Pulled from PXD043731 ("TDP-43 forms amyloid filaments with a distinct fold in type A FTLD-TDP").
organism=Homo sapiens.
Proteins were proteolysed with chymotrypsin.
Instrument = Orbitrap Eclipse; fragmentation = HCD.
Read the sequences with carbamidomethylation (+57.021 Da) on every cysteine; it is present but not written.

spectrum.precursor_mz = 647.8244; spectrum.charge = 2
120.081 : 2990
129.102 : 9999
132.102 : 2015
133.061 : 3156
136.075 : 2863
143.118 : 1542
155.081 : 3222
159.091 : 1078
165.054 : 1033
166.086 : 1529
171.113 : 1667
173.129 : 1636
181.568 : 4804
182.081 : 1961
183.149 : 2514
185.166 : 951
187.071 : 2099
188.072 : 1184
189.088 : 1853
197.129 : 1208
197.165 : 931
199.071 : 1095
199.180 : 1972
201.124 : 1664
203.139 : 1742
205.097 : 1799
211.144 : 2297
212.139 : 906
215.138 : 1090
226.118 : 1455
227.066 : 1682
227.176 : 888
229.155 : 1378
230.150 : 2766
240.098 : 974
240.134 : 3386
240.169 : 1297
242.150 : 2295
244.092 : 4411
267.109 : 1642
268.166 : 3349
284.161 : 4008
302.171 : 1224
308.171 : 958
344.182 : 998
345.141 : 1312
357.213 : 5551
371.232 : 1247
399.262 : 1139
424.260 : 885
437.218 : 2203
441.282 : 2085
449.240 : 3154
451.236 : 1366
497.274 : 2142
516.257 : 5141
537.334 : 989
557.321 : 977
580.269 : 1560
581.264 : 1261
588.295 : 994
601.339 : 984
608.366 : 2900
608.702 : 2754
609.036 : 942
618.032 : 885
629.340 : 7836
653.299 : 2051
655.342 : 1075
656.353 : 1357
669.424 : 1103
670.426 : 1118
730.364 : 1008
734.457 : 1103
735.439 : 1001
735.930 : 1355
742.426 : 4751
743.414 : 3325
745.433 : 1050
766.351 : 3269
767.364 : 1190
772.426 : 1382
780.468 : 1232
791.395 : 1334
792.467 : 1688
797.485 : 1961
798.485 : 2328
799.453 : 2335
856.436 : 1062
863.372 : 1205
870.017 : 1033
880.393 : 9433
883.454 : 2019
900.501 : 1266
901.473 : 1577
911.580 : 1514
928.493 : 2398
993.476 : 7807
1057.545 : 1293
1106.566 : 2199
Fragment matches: 166.086: y1; 451.236: y3; 580.269: y4; 766.351: y5; 880.393: y6; 993.476: y7; 1106.566: y8; 189.088: b2; 302.171: b3; 863.372: y6-NH3; 284.161: b3-H2O; 120.081: immonium F; 159.091: immonium W
Best candidate: STIINWEREF - 0.99
Mods: none | Precursor mass error: -0.9 ppm | Share of listed intensity explained: 18% | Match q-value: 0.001 | Observed mass: 1293.634 Da | Residues the ladder does not order: S1-T2, R8-E9